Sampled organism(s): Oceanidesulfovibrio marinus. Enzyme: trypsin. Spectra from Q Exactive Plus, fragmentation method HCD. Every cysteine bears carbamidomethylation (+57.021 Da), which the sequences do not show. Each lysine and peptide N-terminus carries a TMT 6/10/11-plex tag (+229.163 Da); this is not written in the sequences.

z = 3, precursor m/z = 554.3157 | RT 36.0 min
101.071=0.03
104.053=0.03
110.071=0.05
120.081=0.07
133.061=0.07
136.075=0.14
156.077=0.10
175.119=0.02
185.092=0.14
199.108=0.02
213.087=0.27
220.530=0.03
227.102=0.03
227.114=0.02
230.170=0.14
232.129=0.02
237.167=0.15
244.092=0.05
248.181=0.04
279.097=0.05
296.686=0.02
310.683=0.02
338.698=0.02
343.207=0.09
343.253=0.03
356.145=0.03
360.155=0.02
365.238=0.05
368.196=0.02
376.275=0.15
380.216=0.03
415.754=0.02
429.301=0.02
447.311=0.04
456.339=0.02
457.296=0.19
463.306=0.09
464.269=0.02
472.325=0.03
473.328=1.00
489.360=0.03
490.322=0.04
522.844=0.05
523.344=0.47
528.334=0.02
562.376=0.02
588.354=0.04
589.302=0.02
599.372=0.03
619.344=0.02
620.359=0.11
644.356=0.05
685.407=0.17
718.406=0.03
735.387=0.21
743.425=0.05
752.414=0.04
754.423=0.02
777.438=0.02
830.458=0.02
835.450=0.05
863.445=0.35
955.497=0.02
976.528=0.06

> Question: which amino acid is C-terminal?
Lysine, K.

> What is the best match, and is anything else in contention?
NLYDQIPDPK (98%)

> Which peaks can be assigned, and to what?
immonium Q at 101.071; immonium Y at 136.075; PD-CO internal at 185.092; PD internal at 213.087; whole tag at 230.170; y2++ at 237.167; DQ internal at 244.092; YD internal at 279.097; y4++ at 343.207; y1 at 376.275; a2 at 429.301; b2 at 457.296; y2 at 473.328; y3 at 588.354; b3 at 620.359; y4 at 685.407; b4 at 735.387; a5 at 835.450; b5 at 863.445; b6 at 976.528

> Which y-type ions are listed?
y1, y2, y3 and y4.

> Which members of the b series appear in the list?
b2, b3, b4, b5 and b6.